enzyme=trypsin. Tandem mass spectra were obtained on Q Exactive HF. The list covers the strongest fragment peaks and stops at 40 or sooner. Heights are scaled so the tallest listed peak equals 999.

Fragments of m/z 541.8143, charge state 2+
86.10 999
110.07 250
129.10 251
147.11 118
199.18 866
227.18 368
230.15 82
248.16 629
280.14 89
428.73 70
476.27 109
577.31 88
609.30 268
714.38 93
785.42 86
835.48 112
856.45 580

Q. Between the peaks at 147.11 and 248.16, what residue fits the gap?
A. The two peaks differ by 101.05; this matches threonine (T), residue mass 101.05.

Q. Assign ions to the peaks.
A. 147.11 -> y1; 248.16 -> y2; 476.27 -> y4; 577.31 -> y5; 714.38 -> y6; 785.42 -> y7; 856.45 -> y8; 428.73 -> y8++; 227.18 -> b2; 835.48 -> b8; 129.10 -> y1-H2O; 230.15 -> y2-H2O; 199.18 -> a2; 280.14 -> AAH internal; 86.10 -> imm. L/I; 110.07 -> imm. H

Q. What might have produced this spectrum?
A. IIAAHTIDTK 99%

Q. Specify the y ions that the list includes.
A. y1, y2, y4, y5, y6, y7 and y8.